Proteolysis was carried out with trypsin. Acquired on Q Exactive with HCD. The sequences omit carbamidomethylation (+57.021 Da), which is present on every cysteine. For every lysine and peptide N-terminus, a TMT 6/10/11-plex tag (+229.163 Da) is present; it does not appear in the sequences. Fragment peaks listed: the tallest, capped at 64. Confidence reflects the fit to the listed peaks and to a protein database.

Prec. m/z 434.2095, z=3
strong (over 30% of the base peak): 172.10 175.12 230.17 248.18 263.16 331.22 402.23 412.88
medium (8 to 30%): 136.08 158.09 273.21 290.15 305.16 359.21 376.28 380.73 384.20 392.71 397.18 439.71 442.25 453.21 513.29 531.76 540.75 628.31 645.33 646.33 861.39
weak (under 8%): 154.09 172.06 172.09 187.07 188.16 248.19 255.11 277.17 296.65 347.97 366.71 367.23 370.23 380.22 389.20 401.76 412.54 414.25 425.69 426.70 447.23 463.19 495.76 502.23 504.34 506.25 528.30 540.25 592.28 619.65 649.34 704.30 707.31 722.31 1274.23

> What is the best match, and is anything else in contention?
#1 EM[Oxidation]ADRYDR	99%

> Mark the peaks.
136.08  imm(Y)
158.09  y1-NH3
175.12  y1
230.17  intact tag
290.15  y2
296.65  y4-NH3++
305.16  y4++
331.22  a1
359.21  b1
412.88  prec-CH4SO+++
442.25  b2-CH4SO
453.21  y3
463.19  y7-NH3++
506.25  b2
513.29  b3-CH4SO
592.28  y4-NH3
628.31  b4-CH4SO
707.31  y5-NH3

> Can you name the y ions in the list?
y1, y2, y3 and y4.

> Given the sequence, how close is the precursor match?
The deviation from the calculated m/z of 434.2100 is -1.1 ppm.

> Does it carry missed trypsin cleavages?
The sequence shows 1: after R5.